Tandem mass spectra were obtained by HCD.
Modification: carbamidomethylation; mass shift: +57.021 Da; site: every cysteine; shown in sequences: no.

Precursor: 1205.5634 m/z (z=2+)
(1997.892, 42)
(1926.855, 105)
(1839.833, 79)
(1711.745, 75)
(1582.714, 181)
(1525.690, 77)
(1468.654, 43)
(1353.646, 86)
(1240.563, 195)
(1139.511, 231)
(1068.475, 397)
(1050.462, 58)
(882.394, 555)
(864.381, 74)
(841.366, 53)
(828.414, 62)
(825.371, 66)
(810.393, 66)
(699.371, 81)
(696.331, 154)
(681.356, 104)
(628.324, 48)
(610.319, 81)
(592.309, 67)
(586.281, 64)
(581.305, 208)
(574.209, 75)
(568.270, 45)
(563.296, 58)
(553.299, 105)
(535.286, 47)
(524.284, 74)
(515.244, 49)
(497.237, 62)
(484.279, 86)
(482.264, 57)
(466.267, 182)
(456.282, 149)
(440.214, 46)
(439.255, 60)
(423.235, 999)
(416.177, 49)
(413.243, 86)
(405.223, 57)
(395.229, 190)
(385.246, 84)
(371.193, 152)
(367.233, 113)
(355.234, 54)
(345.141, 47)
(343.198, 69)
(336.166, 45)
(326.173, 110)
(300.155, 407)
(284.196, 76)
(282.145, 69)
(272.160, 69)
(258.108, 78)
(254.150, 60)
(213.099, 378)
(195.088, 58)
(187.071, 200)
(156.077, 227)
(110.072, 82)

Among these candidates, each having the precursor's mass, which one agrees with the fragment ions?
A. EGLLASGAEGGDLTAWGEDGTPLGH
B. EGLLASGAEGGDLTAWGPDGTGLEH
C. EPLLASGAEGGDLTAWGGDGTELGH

Option A: EGLLASGAEGGDLTAWGEDGTPLGH.

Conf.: secure
Fragment matches: 156.077 y(1), 213.099 y(2), 423.235 y(4), 524.284 y(5), 581.305 y(6), 696.331 y(7), 825.371 y(8), 882.394 y(9), 1068.475 y(10), 1139.511 y(11), 1240.563 y(12), 1353.646 y(13), 1525.690 y(15), 1582.714 y(16), 1711.745 y(17), 1839.833 y(19), 1926.855 y(20), 1997.892 y(21), 187.071 b(2), 300.155 b(3), 413.243 b(4), 484.279 b(5), 628.324 b(7), 699.371 b(8), 828.414 b(9), 195.088 y(2)-H2O, 405.223 y(4)-H2O, 563.296 y(6)-H2O, 864.381 y(9)-H2O, 1050.462 y(10)-H2O, 282.145 b(3)-H2O, 395.229 b(4)-H2O, 466.267 b(5)-H2O, 553.299 b(6)-H2O, 610.319 b(7)-H2O, 681.356 b(8)-H2O, 810.393 b(9)-H2O, 272.160 a(3), 385.246 a(4), 456.282 a(5), 258.108 GAE internal, 284.196 GLL internal, 345.141 SGAE internal, 355.234 GLLA internal, 110.072 Imm-H